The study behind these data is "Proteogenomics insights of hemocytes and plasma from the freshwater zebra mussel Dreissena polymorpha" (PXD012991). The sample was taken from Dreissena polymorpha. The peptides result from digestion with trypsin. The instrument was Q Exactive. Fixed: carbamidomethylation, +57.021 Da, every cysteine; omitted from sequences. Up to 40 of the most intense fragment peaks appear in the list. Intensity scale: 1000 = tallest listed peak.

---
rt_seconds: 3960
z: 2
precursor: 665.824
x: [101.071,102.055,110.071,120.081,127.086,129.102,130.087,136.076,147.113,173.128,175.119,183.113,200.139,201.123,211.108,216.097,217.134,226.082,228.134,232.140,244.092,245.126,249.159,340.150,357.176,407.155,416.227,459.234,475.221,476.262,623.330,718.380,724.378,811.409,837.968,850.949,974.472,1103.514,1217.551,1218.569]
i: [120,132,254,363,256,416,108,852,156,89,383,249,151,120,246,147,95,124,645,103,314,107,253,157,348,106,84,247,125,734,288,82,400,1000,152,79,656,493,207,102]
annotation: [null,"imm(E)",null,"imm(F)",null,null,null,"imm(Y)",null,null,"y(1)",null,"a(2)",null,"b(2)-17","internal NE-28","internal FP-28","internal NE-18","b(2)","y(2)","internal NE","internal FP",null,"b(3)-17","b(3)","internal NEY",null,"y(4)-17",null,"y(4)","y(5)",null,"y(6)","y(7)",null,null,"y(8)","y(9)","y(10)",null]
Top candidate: INEYSTFPFGR
Estimated confidence: very high, 99%
Lower-ranked matches: nothing close
Molecular formula: C62H87N15O18 | Calculated mass: 1329.6354 Da | Bonds covered: 9 of 10 | Residues whose order the peaks leave open: P8-F9